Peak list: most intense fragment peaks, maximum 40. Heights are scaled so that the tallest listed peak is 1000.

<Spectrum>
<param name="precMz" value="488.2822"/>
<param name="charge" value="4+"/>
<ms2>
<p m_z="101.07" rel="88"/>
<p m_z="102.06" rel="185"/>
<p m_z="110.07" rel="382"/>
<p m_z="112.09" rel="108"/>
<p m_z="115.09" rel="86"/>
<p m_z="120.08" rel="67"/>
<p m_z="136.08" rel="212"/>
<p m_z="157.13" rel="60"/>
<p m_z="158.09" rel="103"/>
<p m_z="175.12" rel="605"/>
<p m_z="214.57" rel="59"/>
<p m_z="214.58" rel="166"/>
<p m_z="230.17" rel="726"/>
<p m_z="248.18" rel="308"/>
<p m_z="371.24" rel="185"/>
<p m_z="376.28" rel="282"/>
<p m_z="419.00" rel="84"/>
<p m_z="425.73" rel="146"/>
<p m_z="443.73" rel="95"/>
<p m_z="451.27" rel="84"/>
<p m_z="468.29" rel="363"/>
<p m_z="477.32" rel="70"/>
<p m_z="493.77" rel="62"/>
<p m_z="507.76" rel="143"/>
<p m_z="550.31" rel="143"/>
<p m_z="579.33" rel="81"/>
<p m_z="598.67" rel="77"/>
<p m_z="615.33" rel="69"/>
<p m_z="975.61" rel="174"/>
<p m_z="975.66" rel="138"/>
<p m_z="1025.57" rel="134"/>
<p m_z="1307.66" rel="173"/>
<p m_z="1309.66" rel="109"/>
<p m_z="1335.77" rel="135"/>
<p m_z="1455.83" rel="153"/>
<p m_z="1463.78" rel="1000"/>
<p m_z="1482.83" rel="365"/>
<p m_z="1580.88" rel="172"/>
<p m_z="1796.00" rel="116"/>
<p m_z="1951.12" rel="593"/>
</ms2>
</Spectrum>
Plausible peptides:
- (+229.16)-KEENRRPLTEPPVR (prob. 55%)
- K(+229.16)EENRRPLTEPPVR (prob. 5%)
The peaks do not settle the modification site.
Neutral mass: 1949.100 Da
Marked peaks, taking the likeliest candidate: [(230.17, "tag ion"), (175.12, "y1"), (1482.83, "b10"), (468.29, "y4"), (371.24, "y3"), (102.06, "immonium E"), (1335.77, "b9-H2O"), (1025.57, "b6-NH3"), (112.09, "immonium R-NH3"), (158.09, "y1-NH3"), (451.27, "y4-NH3"), (579.33, "y5-H2O")]

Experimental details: Species sampled: Homo sapiens. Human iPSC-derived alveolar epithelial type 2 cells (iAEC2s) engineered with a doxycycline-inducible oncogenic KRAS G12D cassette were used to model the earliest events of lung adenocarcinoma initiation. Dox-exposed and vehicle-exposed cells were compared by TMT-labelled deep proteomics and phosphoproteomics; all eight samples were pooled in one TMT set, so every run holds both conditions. Sample details: strain: iPSC line with NKX2-1 GFP and SFTPC tdTomato reporters; material: iPSC-derived alveolar epithelial type 2 cells; genotype: doxycycline-inducible KRAS G12D in AAVS1; extract: whole proteome; tmt mix: doxycycline vs vehicle. Digestion protease: trypsin. MS used: Q Exactive HF-X. Charge deconvolution was applied to those fragments whose charge was readable.